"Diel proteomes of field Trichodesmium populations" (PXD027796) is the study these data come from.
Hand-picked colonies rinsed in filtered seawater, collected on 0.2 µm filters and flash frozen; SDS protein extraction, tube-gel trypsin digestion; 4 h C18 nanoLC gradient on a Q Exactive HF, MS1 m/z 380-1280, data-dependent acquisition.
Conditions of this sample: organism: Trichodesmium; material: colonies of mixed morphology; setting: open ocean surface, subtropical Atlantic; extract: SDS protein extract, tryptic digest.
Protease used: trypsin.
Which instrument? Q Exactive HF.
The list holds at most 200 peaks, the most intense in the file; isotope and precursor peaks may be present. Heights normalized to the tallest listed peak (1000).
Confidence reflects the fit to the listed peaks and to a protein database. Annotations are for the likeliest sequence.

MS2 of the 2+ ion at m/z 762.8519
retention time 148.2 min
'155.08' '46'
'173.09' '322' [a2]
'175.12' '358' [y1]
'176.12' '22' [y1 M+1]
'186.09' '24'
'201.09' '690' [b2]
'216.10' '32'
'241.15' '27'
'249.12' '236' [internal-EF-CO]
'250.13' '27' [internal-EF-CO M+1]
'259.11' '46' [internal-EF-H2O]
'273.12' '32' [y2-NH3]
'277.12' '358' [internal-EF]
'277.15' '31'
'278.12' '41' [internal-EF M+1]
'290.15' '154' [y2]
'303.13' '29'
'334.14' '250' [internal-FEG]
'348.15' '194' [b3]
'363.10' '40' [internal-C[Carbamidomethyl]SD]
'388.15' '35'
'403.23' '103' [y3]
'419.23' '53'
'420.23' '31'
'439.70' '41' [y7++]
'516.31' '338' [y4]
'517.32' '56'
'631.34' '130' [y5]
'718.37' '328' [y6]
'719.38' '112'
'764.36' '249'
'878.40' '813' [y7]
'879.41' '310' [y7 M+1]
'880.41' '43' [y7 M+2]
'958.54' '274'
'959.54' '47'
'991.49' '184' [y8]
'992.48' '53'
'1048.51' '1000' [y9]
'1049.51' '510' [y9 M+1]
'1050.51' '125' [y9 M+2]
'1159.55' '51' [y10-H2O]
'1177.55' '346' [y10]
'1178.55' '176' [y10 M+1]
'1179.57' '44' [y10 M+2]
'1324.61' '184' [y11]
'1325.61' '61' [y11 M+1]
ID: AEFEGLC[Carbamidomethyl]SDLIDR [99%]
Modifications: carbamidomethylation on C7 | Molecular formula: C64H101N17O24S | Calculated mass: 1523.6926 Da | Intensity explained: 87% | Cleavages seen: 11 of 12 | Neutral mass: 1523.689 Da